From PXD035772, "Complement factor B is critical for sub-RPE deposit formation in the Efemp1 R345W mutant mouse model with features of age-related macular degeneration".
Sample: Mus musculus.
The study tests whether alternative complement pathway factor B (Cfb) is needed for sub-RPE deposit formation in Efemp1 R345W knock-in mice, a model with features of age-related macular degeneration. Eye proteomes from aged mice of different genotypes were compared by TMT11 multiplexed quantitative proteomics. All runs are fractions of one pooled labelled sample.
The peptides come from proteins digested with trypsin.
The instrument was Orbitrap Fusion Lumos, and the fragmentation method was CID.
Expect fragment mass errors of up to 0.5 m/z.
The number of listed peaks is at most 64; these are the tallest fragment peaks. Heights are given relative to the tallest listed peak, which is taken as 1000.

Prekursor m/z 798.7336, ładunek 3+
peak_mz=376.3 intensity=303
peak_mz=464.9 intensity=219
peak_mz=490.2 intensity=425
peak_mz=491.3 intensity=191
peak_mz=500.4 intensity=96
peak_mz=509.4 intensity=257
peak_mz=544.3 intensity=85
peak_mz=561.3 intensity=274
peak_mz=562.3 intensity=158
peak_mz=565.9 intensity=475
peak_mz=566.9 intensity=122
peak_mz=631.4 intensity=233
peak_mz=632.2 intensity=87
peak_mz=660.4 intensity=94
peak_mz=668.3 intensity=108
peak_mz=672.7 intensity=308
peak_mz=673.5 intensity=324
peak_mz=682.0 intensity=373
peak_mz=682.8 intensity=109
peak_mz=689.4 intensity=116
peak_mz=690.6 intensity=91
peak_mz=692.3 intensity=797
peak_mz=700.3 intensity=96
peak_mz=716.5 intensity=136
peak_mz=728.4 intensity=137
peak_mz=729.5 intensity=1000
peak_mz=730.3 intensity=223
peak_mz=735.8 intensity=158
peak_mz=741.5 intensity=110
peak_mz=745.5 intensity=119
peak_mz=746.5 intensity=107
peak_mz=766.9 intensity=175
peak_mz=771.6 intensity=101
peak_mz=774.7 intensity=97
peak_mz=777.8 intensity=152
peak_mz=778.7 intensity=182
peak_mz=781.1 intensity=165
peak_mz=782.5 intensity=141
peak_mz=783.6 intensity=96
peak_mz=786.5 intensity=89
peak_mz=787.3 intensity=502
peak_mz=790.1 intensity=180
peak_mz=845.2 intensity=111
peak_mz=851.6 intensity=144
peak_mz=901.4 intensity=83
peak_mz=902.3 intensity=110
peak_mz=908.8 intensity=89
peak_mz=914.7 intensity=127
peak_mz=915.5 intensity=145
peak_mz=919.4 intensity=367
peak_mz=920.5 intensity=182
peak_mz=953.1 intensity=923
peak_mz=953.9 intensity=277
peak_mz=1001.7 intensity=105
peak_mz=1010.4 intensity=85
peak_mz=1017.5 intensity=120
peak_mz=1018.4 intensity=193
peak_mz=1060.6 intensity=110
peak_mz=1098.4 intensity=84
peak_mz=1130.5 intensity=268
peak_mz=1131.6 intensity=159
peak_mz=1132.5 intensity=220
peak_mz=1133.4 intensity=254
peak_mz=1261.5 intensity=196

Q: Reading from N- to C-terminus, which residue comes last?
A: Lysine, written K.

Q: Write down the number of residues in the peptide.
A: Its length is 18 residues.

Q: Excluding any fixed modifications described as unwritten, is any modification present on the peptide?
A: Yes, a TMT 6/10/11-plex tag on the N-terminus and a TMT 6/10/11-plex tag on K18.

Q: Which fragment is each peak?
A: 376.3 y1 +K[+229.1629] | 490.2 y2 +N | 561.3 y3 +A | 689.4 y4 +Q | 919.4 y6 +DD | 1017.5 b8 | 1130.5 b9 +L | 565.9 b9(2+) | 1261.5 b10 +M | 631.4 b10(2+) | 682.0 b11(2+) +T | 953.1 b16(2+) | 544.3 y3-NH3 | 672.7 b11-H2O(2+) | 729.5 b12-H2O(2+) | 491.3 y2 iso1 | 920.5 y6 iso1 | 1131.6 b9 iso1

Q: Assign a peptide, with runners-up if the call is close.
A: [+229.1629]-AEENGSEALMTLDDQANK[+229.1629]
Estimated probability: 99%

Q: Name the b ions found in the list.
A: b8, b9, b10, b11 and b16.